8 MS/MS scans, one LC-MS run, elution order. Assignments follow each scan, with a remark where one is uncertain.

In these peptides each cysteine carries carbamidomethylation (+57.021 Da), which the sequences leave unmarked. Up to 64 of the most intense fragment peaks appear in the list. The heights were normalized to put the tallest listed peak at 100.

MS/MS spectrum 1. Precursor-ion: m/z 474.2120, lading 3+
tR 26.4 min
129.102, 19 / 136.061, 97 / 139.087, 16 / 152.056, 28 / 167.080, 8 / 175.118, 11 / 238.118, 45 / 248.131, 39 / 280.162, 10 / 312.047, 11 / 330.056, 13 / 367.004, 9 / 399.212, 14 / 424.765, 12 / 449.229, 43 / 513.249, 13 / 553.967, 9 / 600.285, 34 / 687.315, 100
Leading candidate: S(+79.97)PATSPISSNSHR
Reliability: 90%
Close rivals: SPATS(+79.97)PISSNSHR (5%)
These differ only in where the modification sits.
Ion assignments (first sequence): 175.12 (y1) | 399.21 (y3) | 513.25 (y4) | 600.29 (y5) | 687.32 (y6) | 449.23 (y8²⁺) | 167.08 (b2-H3PO4) | 238.12 (b3-H3PO4)

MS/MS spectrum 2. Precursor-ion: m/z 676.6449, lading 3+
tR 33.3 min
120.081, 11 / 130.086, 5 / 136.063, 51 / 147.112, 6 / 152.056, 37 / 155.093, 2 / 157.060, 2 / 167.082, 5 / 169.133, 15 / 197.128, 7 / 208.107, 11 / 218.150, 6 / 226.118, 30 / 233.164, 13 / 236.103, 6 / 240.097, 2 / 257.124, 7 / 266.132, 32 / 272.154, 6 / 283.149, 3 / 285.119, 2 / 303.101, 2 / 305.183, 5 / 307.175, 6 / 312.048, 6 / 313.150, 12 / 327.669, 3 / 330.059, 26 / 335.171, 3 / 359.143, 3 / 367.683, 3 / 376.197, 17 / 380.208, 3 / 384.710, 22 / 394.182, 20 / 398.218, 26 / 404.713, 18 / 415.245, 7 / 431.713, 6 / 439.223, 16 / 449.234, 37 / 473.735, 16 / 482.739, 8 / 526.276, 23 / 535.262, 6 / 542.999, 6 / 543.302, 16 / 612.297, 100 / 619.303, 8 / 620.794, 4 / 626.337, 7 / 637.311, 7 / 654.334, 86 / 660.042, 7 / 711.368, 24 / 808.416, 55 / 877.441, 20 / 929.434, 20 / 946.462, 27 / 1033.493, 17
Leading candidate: FIHQQPQSSS(+79.97)PVYGSSAK
Reliability: 95%
Ion assignments: 147.11 (y1) | 218.15 (y2) | 305.18 (y3) | 449.23 (y5) | 612.30 (y6) | 711.37 (y7) | 808.42 (y8) | 404.71 (y8²⁺) | 398.22 (b3) | 526.28 (b4) | 654.33 (b5) | 327.67 (b5²⁺) | 376.20 (b6²⁺) | 130.09 (y1-NH3) | 877.44 (y9-H3PO4) | 439.22 (y9-H3PO4²⁺) | 482.74 (y10-H3PO4²⁺) | 380.21 (b3-H2O) | 637.31 (b5-NH3) | 367.68 (b6-NH3²⁺) | 431.71 (b7-NH3²⁺) | 233.16 (a2) | 626.34 (a5) | 169.13 (internal-PV-CO) | 197.13 (internal-PV) | 226.12 (internal-QP) | 257.12 (internal-QQ) | 313.15 (internal-PQS) | 394.18 (internal-HQQ) | 120.08 (immonium F)

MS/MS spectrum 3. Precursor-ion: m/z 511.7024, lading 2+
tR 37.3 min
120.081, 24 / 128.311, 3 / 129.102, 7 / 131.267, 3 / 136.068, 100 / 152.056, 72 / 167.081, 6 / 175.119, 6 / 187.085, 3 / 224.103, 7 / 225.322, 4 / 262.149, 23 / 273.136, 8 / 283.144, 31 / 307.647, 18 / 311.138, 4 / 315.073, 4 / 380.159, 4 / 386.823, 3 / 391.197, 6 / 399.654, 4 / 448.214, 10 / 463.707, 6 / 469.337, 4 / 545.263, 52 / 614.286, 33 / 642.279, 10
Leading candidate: YFS(+79.97)PGESR
Reliability: 99%
Ion assignments: 175.12 (y1) | 262.15 (y2) | 391.20 (y3) | 448.21 (y4) | 545.26 (y5) | 273.14 (y5²⁺) | 311.14 (b2) | 614.29 (y6-H3PO4) | 307.65 (y6-H3PO4²⁺) | 380.16 (b3-H3PO4) | 283.14 (a2) | 315.07 (internal-FS(+79.97)) | 120.08 (immonium F)

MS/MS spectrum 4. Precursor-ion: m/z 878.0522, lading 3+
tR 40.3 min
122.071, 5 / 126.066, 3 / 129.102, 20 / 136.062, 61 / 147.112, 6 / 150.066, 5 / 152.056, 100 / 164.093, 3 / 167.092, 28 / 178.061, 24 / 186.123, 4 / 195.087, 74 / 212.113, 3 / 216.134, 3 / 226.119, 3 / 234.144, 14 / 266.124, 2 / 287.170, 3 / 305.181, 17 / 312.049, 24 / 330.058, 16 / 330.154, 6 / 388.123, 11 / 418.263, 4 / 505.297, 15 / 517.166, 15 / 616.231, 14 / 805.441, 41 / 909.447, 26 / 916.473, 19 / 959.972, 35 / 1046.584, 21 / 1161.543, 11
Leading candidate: unassigned

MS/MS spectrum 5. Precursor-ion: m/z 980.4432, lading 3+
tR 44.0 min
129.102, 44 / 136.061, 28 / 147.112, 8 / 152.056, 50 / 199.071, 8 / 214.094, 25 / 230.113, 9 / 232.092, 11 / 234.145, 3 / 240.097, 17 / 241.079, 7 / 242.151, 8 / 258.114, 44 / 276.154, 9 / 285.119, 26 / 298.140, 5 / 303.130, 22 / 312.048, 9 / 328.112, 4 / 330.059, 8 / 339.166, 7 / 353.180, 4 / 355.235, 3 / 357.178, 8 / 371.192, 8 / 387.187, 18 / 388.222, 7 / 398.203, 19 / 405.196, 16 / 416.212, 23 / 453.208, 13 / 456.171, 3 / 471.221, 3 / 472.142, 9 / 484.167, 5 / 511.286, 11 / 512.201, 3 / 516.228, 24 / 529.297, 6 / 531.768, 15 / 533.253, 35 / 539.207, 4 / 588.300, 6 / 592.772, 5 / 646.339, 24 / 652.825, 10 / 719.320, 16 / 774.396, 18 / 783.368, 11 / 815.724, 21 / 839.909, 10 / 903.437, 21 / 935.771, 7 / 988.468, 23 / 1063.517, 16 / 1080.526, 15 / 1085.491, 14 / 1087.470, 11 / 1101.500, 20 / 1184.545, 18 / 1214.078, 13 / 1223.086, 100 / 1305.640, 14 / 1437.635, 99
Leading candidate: QEVNPVRQEIESETTS(+79.97)EEQIQEEK
Reliability: 70%
Close rivals: QEVNPVRQEIESET(+79.97)TSEEQIQEEK (5%); QEVNPVRQEIESETT(+79.97)SEEQIQEEK (5%); QEVNPVRQEIES(+79.97)ETTSEEQIQEEK (5%)
These differ only in where the modification sits.
Ion assignments (first sequence): 147.11 (y1) | 276.15 (y2) | 405.20 (y3) | 533.25 (y4) | 646.34 (y5) | 774.40 (y6) | 903.44 (y7) | 357.18 (b3) | 471.22 (b4) | 1080.53 (b9) | 129.10 (y1-H2O) | 387.19 (y3-H2O) | 516.23 (y4-NH3) | 1101.50 (y9-H3PO4) | 240.10 (b2-H2O) | 241.08 (b2-NH3) | 339.17 (b3-H2O) | 453.21 (b4-H2O) | 1063.52 (b9-NH3) | 531.77 (b9-H2O²⁺) | 1305.64 (b11-NH3) | 652.83 (b11-H2O²⁺) | 230.11 (a2) | 353.18 (internal-QEI-H2O) | 371.19 (internal-QEI)

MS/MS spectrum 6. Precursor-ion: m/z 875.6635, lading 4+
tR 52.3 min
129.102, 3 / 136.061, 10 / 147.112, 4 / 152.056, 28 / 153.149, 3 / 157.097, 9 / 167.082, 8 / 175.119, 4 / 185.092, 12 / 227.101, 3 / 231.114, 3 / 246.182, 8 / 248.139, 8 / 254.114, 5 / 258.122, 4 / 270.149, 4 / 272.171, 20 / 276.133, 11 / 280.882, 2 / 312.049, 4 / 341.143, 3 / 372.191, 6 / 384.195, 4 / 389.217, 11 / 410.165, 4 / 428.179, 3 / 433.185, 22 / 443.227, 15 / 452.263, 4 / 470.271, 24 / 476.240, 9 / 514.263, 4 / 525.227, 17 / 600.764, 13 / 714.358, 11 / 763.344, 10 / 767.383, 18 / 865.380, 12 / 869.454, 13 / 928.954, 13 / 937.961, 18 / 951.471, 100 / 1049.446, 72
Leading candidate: QFIAAQNLGPASGHGTPASSPSSSSLPSPMS(+79.97)PTPR
Reliability: 60%
Ion assignments: 175.12 (y1) | 272.17 (y2) | 470.27 (y4) | 433.19 (y7²⁺) | 1049.45 (y9) | 525.23 (y9²⁺) | 276.13 (b2) | 389.22 (b3) | 452.26 (y4-H2O) | 270.15 (y5-H3PO4²⁺) | 767.38 (y7-H3PO4) | 384.20 (y7-H3PO4²⁺) | 951.47 (y9-H3PO4) | 476.24 (y9-H3PO4²⁺) | 258.12 (b2-H2O) | 372.19 (b3-NH3) | 443.23 (b4-NH3) | 514.26 (b5-NH3) | 869.45 (b8-NH3) | 937.96 (b20-H2O²⁺) | 248.14 (a2) | 157.10 (internal-SP-CO) | 167.08 (internal-SP-H2O) | 185.09 (internal-SP)

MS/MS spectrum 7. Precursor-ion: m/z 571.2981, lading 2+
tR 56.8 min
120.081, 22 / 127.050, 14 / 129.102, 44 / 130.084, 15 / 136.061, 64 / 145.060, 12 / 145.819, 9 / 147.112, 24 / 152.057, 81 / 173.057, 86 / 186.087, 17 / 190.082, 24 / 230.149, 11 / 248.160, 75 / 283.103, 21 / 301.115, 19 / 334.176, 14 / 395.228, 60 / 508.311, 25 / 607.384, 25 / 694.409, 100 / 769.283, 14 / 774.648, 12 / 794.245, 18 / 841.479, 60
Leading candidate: no reliable match

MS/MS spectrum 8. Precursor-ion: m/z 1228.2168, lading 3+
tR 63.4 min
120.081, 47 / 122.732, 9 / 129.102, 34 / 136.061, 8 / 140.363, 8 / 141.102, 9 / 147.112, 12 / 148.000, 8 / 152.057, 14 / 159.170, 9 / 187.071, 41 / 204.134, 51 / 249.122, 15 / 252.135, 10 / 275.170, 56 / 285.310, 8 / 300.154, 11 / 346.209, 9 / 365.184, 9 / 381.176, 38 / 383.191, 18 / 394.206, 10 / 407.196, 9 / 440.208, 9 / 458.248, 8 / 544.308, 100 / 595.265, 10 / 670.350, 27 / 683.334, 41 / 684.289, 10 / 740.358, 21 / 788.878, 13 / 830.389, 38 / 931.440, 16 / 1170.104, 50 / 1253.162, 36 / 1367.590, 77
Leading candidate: EGITGPPADSSKPIGPDDAIDALSSDFTCGS(+79.97)PTAAGK
Reliability: 90%
Ion assignments: 147.11 (y1) | 204.13 (y2) | 275.17 (y3) | 346.21 (y4) | 544.31 (y6) | 187.07 (b2) | 300.15 (b3) | 129.10 (y1-H2O) | 670.35 (y8-H3PO4) | 1367.59 (y14-H3PO4) | 383.19 (b4-H2O) | 440.21 (b5-H2O) | 249.12 (internal-FT) | 252.14 (internal-GPP) | 381.18 (internal-PPAD) | 120.08 (immonium F)

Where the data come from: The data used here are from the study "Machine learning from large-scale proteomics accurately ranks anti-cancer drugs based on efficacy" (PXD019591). The sample was obtained from Homo sapiens. The sample: material: cancer cell line. Cleaved with trypsin. Acquisition instrument: Q Exactive Plus.